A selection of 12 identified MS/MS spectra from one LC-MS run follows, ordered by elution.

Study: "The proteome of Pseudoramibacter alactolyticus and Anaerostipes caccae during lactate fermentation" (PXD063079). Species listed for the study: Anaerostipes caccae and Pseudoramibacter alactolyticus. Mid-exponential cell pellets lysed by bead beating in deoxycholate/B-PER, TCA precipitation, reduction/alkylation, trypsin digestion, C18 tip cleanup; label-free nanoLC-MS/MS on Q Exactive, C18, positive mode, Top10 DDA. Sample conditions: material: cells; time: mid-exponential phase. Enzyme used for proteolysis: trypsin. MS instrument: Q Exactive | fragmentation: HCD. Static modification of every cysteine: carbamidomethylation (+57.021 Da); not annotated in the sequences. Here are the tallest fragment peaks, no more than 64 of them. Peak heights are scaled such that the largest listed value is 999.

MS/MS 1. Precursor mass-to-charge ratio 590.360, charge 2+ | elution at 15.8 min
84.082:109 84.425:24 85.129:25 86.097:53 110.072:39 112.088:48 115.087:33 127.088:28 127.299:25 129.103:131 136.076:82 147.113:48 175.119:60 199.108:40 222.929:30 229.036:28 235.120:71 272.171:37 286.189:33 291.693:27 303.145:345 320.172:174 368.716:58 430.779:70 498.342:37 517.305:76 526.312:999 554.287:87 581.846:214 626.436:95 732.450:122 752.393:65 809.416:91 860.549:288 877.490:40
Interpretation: YRPHPLLRK
Match confidence: 98%
Calculated mass: 1178.7036 Da | Bond coverage: 4 of 8 | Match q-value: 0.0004 | Source protein: 3-hydroxybutyryl-CoA dehydrogenase (ANACAC_00254, B0M9N2) | Observed mass: 1178.705 Da
Assigned peaks:
84.082 Imm-K-NH3
86.097 Imm-L/I
110.072 Imm-H
112.088 Imm-R-NH3
129.103 y1-H2O
136.076 Imm-Y
147.113 y1
235.120 internal-PH
286.189 y2-NH3
303.145 b2-NH3
320.172 b2
430.779 y7²⁺
517.305 b8²⁺
554.287 b4
581.846 precursor-NH3²⁺
626.436 y5
860.549 y7
877.490 b7

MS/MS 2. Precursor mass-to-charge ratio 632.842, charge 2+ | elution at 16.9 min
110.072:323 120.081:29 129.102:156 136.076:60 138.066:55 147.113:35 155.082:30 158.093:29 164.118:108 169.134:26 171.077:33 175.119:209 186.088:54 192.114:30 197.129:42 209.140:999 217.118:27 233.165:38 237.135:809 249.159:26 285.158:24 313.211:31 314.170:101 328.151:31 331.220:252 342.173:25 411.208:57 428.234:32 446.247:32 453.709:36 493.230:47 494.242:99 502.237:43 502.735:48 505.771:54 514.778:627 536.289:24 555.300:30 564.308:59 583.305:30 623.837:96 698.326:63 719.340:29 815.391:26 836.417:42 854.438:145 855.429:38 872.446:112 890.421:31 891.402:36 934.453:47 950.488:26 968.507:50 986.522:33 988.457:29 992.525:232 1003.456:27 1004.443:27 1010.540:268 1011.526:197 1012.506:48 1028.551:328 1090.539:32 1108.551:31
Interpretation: HVPVISADDRR
Match confidence: 99%
Calculated mass: 1263.6684 Da | Bond coverage: 6 of 10 | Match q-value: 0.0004 | Source protein: Superoxide reductase (ANACAC_00994, B0MBH3) | Observed mass: 1263.669 Da
Assigned peaks:
110.072 Imm-H
158.093 y1-NH3
169.134 internal-VP-CO
175.119 y1
197.129 internal-VP
209.140 a2
237.135 b2
313.211 y2-H2O
331.220 y2
428.234 y3-H2O
446.247 y3
505.771 y9-H2O²⁺
514.778 y9²⁺
564.308 y10²⁺
583.305 internal-PVISAD
623.837 precursor-H2O²⁺
719.340 y6
1010.540 y9-H2O
1011.526 y9-NH3
1028.551 y9

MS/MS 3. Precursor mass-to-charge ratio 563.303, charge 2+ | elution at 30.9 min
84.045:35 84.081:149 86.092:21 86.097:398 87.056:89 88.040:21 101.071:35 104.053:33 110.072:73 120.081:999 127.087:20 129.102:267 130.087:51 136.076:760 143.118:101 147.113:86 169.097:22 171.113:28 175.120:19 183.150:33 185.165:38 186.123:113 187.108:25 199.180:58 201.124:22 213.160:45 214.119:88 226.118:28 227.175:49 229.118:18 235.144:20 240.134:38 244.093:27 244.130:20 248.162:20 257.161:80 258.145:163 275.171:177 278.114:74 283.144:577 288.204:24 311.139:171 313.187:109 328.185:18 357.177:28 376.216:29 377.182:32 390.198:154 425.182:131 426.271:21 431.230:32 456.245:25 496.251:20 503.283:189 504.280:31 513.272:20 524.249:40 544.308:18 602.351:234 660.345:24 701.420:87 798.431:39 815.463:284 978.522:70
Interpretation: FYNVVLDQK
Match confidence: 99%
Calculated mass: 1124.5866 Da | Bond coverage: 8 of 8 | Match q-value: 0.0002 | Source protein: Leucine--tRNA ligase (leuS, B0MC69) | Observed mass: 1124.591 Da
Assigned peaks:
84.045 Imm-Q-NH3
84.081 Imm-K-NH3
86.097 Imm-L/I
87.056 Imm-N
88.040 Imm-D
101.071 Imm-Q
120.081 Imm-F
129.102 y1-H2O
130.087 y1-NH3
136.076 Imm-Y
147.113 y1
185.165 internal-VL-CO
186.123 internal-NV-CO
201.124 internal-LD-CO
213.160 internal-VL
214.119 internal-NV
229.118 internal-LD
244.093 internal-DQ
257.161 y2-H2O
258.145 y2-NH3
275.171 y2
278.114 internal-YN
283.144 a2
311.139 b2
313.187 internal-NVV
328.185 internal-VLD
357.177 internal-LDQ
377.182 internal-YNV
390.198 y3
425.182 b3
426.271 internal-NVVL
456.245 internal-VLDQ
503.283 y4
524.249 b4
602.351 y5
701.420 y6
798.431 y7-NH3
815.463 y7
978.522 y8

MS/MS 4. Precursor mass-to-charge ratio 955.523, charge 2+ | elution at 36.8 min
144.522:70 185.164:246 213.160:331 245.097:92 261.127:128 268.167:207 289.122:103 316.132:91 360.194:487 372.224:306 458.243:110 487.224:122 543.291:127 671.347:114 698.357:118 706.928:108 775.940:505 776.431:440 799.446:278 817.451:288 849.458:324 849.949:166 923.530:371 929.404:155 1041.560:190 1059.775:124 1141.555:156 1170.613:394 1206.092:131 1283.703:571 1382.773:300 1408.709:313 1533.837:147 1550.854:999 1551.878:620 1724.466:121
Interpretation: VIM[Oxidation]PAVLEEIKQGNPGAK
Match confidence: 99%
Calculated mass: 1909.0343 Da | Bond coverage: 10 of 17 | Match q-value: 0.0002 | Source protein: Uncharacterized protein (ANACAC_01344, B0MCQ2) | Observed mass: 1909.031 Da
Assigned peaks:
185.164 a2
213.160 b2
245.097 internal-M[Oxidation]P
261.127 internal-IM[Oxidation]
268.167 internal-PAV
316.132 internal-M[Oxidation]PA
360.194 b3
372.224 y4
543.291 y6
671.347 y7
775.940 y15²⁺
799.446 y8
817.451 y16-CH4SO²⁺
849.458 y16²⁺
923.530 precursor-CH4SO²⁺
1041.560 y10
1170.613 y11
1283.703 y12
1382.773 y13
1533.837 y15-NH3
1550.854 y15

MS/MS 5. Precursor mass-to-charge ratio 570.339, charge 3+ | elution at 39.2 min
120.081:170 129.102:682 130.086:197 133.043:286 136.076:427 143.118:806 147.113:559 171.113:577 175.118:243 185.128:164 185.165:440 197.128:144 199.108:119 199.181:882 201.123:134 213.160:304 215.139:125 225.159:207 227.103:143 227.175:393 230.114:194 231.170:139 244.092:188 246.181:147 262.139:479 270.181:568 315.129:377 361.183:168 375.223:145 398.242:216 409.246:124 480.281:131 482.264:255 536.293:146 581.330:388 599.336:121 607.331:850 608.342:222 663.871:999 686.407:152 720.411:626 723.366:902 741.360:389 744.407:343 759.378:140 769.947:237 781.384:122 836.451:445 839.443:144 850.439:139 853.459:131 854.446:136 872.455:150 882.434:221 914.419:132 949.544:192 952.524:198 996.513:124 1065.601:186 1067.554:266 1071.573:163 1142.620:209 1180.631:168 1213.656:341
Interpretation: GLVILAATNRPEVLDK
Match confidence: 99%
Calculated mass: 1707.9883 Da | Bond coverage: 9 of 15 | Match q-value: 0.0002 | Source protein: ATP-dependent zinc metalloprotease FtsH (ftsH, B0MH96) | Observed mass: 1707.995 Da
Assigned peaks:
129.102 y1-H2O
130.086 y1-NH3
143.118 a2
147.113 y1
171.113 b2
262.139 y2
270.181 b3
375.223 y3
536.293 y9²⁺
607.331 y11²⁺
663.871 y12²⁺
720.411 y13²⁺
769.947 y14²⁺
952.524 y8-H2O
1071.573 y9
1142.620 y10
1213.656 y11
Likely interfering peptide: ELKEVCLLDQAYVK, charge 3, m/z 569.97; its peaks: y2 246.181, y3 409.246, y4 480.281, b5 599.336, y5 608.342, y6 723.366, y7 836.451, b7 872.455

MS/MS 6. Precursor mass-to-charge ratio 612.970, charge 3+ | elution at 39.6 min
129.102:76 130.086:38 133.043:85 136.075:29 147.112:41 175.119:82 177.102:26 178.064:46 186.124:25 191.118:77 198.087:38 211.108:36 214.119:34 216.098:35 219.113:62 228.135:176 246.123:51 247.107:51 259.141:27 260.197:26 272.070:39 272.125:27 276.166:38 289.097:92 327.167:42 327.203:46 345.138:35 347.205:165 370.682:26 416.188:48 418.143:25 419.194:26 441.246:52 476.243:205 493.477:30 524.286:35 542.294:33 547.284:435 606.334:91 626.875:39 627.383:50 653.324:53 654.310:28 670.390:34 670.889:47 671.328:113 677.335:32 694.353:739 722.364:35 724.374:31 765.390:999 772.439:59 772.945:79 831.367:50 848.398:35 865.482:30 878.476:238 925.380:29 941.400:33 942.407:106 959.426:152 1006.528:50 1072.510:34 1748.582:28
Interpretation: INVNTECQIAFAEATR
Match confidence: 99%
Calculated mass: 1835.8836 Da | Bond coverage: 13 of 15 | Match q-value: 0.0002 | Source protein: Fructose-1,6-bisphosphate aldolase, class II (fba, B0MEJ1) | Observed mass: 1835.888 Da
Assigned peaks:
133.043 Imm-C(cam)
175.119 y1
186.124 internal-NV-CO
191.118 internal-AF-CO
198.087 internal-NT-H2O
211.108 b2-NH3
214.119 internal-NV
216.098 internal-NT
219.113 internal-AF
228.135 b2
259.141 y2-NH3
272.125 internal-AEA
276.166 y2
289.097 internal-CQ
327.203 b3
347.205 y3
418.143 internal-ECQ
419.194 internal-AFAE
441.246 b4
476.243 y4
524.286 b5-H2O
542.294 b5
547.284 y5
653.324 b6-H2O
654.310 b6-NH3
694.353 y6
765.390 y7
831.367 b7
878.476 y8
942.407 b8-NH3
959.426 b8
1006.528 y9
1072.510 b9

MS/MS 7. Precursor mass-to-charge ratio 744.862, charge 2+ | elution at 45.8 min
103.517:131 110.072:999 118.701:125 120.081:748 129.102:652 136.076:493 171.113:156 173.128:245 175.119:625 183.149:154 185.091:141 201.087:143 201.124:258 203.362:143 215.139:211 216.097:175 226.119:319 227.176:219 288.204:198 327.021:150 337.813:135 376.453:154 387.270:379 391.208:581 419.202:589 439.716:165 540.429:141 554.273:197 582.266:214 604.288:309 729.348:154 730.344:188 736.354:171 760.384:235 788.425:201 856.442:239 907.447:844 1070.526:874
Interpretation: [Gln->pyro-Glu]-QVAHYFEEDVLR
Match confidence: 99%
Calculated mass: 1487.7045 Da | Bond coverage: 7 of 11 | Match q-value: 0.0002 | Source protein: GHMP kinase, N-terminal domain protein (ANACAC_01002, B0MBI1) | Observed mass: 1487.709 Da
Assigned peaks:
110.072 Imm-H
120.081 Imm-F
136.076 Imm-Y
171.113 internal-VA
175.119 y1
288.204 y2
387.270 y3
391.208 a4
419.202 b4
554.273 a5
582.266 b5
604.288 y9²⁺
729.348 b6
736.354 precursor-NH3²⁺
760.384 y6
907.447 y7
1070.526 y8

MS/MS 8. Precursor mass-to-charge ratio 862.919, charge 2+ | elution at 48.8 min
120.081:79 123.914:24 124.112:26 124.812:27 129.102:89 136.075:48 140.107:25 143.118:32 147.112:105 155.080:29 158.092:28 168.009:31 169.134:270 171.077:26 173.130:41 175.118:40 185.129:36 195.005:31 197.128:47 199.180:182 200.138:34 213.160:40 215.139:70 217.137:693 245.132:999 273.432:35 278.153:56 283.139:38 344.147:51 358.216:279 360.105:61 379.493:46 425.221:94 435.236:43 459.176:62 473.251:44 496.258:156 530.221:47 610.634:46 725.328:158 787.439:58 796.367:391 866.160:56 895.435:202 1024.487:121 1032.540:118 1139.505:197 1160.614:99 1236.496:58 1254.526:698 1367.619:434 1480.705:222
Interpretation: IMIIDDEVANDAFMK
Match confidence: 99%
Calculated mass: 1723.8161 Da | Bond coverage: 12 of 14 | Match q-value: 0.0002 | Source protein: PTS system sorbose subfamily IIB component (ANACAC_02670, B0MGF9) | Observed mass: 1723.823 Da
Assigned peaks:
120.081 Imm-F
129.102 y1-H2O
147.112 y1
217.137 a2
245.132 b2
278.153 y2
344.147 internal-IDD
358.216 b3
360.105 internal-DDE
425.221 y3
496.258 y4
725.328 y6
796.367 y7
895.435 y8
1024.487 y9
1139.505 y10
1254.526 y11
1367.619 y12
1480.705 y13

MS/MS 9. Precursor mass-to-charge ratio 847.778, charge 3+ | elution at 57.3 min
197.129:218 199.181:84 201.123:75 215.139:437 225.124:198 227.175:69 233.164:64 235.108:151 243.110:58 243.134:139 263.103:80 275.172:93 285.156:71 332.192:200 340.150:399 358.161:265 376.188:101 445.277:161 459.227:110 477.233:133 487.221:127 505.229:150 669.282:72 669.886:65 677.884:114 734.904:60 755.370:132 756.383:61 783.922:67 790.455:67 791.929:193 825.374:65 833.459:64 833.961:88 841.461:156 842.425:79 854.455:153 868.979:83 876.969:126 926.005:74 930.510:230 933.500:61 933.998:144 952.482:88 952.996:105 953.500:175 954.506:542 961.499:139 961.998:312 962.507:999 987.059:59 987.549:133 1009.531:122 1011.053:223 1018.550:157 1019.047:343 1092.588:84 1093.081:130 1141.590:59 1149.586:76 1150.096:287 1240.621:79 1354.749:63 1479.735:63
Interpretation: EIDFLGNAVNNPERPM[Oxidation]VAILGGAK
Match confidence: 99%
Calculated mass: 2540.3057 Da | Bond coverage: 13 of 23 | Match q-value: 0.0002 | Source protein: Phosphoglycerate kinase (pgk, B0MGD2) | Observed mass: 2540.312 Da
Assigned peaks:
199.181 internal-IL-CO
201.123 y2-NH3
215.139 a2
225.124 b2-H2O
227.175 internal-IL
235.108 internal-DF-CO
243.110 internal-GNA
243.134 b2
263.103 internal-DF
275.172 y3
285.156 internal-LGN
332.192 y4
340.150 b3-H2O
358.161 b3
376.188 internal-IDF
445.277 y5
477.233 a4
487.221 b4-H2O
505.229 b4
677.884 y13²⁺
734.904 y14²⁺
791.929 y15²⁺
841.461 y16²⁺
876.969 y17²⁺
930.510 y19-CH4SO²⁺
933.998 y18²⁺
953.500 y19-H2O²⁺
962.507 y19²⁺
1019.047 y20²⁺
1092.588 y21²⁺
1093.081 y21²⁺ iso1
1141.590 y22-NH3²⁺
1150.096 y22²⁺
1354.749 y13

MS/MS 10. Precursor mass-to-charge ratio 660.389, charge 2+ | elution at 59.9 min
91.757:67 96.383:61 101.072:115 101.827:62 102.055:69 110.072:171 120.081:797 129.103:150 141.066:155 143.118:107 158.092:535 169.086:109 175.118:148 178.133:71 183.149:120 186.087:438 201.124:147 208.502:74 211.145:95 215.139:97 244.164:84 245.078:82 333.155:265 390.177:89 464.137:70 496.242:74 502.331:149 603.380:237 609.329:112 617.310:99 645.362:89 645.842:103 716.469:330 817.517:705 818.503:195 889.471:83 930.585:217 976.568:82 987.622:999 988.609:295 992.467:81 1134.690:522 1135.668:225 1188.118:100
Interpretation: NAFGLTLTLLTR
Match confidence: 99%
Calculated mass: 1318.7609 Da | Bond coverage: 8 of 11 | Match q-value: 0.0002 | Source protein: Tyrosine--tRNA ligase (tyrS, B0ME17) | Observed mass: 1318.763 Da
Assigned peaks:
120.081 Imm-F
158.092 a2
175.118 y1
186.087 b2
215.139 internal-LT
333.155 b3
390.177 b4
502.331 y4
603.380 y5
716.469 y6
817.517 y7
930.585 y8
987.622 y9
1134.690 y10

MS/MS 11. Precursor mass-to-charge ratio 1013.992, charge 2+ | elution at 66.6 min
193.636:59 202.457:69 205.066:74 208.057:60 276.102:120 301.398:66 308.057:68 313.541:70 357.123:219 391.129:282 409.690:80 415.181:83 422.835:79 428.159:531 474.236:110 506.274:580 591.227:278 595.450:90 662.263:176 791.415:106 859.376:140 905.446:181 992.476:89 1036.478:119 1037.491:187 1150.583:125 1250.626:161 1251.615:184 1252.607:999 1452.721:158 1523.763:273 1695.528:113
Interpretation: M[Oxidation]GADIATVPYNVIEQMMK
Match confidence: 90%
Calculated mass: 2025.9574 Da | Bond coverage: 6 of 17 | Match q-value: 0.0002 | Source protein: Probable transaldolase (tal, B0MBN2) | Observed mass: 2025.969 Da
Assigned peaks:
205.066 b2
276.102 b3
391.129 b4
474.236 internal-VPYN
1252.607 y10
1452.721 y12
1523.763 y13

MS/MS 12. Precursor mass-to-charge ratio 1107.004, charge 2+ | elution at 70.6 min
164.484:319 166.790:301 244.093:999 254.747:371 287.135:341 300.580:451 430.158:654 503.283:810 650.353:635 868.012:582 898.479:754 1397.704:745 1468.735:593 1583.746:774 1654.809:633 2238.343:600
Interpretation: ADGADEADAAADLETFFKENL
Match confidence: 90%
Calculated mass: 2211.9808 Da | Bond coverage: 9 of 20 | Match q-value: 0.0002 | Source protein: Phosphocarrier, HPr family (HMP0721_0030, E6MDE8) | Observed mass: 2211.993 Da
Assigned peaks:
244.093 b3
430.158 b5
503.283 y4
650.353 y5
898.479 y7
1397.704 y12
1468.735 y13
1583.746 y14
1654.809 y15